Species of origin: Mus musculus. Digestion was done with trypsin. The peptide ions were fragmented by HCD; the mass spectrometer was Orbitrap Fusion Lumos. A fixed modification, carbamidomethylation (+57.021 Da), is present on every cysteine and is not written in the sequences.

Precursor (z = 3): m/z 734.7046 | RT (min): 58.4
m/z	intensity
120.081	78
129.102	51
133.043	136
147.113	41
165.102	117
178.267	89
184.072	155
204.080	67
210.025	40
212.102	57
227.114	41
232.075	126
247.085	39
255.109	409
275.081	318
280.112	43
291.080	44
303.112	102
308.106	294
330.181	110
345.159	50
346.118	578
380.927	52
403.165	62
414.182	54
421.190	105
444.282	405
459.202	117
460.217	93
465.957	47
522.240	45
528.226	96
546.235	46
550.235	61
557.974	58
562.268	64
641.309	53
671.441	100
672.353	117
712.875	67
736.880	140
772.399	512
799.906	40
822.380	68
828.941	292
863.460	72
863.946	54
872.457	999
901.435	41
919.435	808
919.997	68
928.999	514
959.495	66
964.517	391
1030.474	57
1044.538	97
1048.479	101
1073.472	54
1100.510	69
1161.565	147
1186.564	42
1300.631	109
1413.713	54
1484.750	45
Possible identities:
1) [+43.0058]-ACALSIAESCRPGDKVPSIK | likely, 80%
2) anything else | unlikely, 20%
Fragment matches: 129.102: y1-H2O; 133.043: C(cam) immonium; 147.113: y1; 204.080: int CA-CO; 232.075: int CA; 247.085: a2; 275.081: b2; 345.159: int CAL; 346.118: b3; 444.282: y4; 459.202: b4; 528.226: b5-H2O; 546.235: b5; 641.309: b6-H2O; 671.441: y6; 672.353: y12++; 736.880: y13++; 772.399: y14++; 828.941: y15++; 863.946: y16-NH3++; 872.457: y16++; 919.435: b17-H2O++; 919.997: y17-H2O++; 928.999: y17++; 964.517: y18++; 1044.538: y19++